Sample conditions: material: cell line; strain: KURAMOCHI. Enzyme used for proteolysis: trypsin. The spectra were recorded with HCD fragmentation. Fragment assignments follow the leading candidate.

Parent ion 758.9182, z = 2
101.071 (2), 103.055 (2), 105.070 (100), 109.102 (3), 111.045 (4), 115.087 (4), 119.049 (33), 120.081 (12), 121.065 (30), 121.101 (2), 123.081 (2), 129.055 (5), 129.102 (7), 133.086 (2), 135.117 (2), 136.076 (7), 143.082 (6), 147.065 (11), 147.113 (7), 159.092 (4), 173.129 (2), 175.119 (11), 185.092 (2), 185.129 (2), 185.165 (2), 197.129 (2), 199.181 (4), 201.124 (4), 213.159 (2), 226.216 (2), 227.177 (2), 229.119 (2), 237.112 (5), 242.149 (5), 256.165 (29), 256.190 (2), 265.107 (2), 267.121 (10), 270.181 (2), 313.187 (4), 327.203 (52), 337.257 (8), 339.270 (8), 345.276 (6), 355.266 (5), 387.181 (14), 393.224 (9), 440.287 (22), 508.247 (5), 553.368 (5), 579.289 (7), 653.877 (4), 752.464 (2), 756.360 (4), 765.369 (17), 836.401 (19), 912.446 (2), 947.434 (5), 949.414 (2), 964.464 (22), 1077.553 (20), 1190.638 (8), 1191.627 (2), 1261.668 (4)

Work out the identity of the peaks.
175.119 = y1 +R, 393.224 = y3 +AF, 508.247 = y4 +D, 579.289 = y5 +A, 765.369 = y6 +W, 836.401 = y7 +A, 964.464 = y8 +Q, 1077.553 = y9 +I, 1190.638 = y10 +L, 1261.668 = y11 +A, 143.082 = b1 +[Carbamyl]-V, 256.165 = b2 +L, 327.203 = b3 +A, 440.287 = b4 +L, 553.368 = b5 +I, 752.464 = b7 +QA, 947.434 = y8-NH3, 115.087 = a1, 185.129 = internal LA, 199.181 = internal LI-CO, 227.177 = internal LI, 242.149 = internal IQ, 313.187 = internal IQA, 101.071 = Imm-Q, 120.081 = Imm-F, 159.092 = Imm-W

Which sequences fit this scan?
[Carbamyl]-VLALIQAWADAFR 99%

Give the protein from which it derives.
TOM1-like protein 2 (TOM1L2, Q6ZVM7), residues 117 to 129.

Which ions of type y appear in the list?
y1, y3, y4, y5, y6, y7, y8, y9, y10 and y11.

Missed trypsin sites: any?
There are none.

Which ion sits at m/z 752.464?
mz=752.464; ion=b7; description=the first 7 residues (VLALIQA), charge 1+